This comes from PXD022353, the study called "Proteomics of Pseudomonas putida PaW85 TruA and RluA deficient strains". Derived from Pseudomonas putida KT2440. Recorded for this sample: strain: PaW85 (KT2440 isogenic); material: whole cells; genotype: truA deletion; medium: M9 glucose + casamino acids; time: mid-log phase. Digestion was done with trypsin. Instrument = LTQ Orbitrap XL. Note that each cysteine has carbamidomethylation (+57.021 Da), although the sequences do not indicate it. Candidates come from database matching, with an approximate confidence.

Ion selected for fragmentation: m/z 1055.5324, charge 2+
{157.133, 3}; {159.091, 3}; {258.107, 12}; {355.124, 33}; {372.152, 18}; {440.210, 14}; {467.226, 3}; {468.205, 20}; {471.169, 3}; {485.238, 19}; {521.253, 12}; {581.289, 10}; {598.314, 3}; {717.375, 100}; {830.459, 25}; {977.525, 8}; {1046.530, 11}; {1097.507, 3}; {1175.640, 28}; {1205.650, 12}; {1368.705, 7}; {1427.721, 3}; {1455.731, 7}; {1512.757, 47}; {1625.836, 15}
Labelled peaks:
b_2 258.107
b_3-NH3 355.124
b_3 372.152
b_4-H2O 467.226
b_4-NH3 468.205
b_4 485.238
y_5 521.253
b_5-NH3 581.289
b_5 598.314
y_7 717.375
y_8 830.459
y_9 977.525
precursor-H2O++ 1046.530
y_11 1205.650
y_12 1368.705
y_13 1455.731
y_14 1512.757
y_15 1625.836
Leading candidate: QENLLGSYDLFLPVGDTTK
Posterior probability: 90%
Also possible: none
Modifications: none | Mass error: -6.0 ppm | Cleavages seen: 11 of 18 | Neutral mass: 2109.050 Da | Residues the ladder does not order: Q1-E2, D9-L10, P13-V14, G15-K19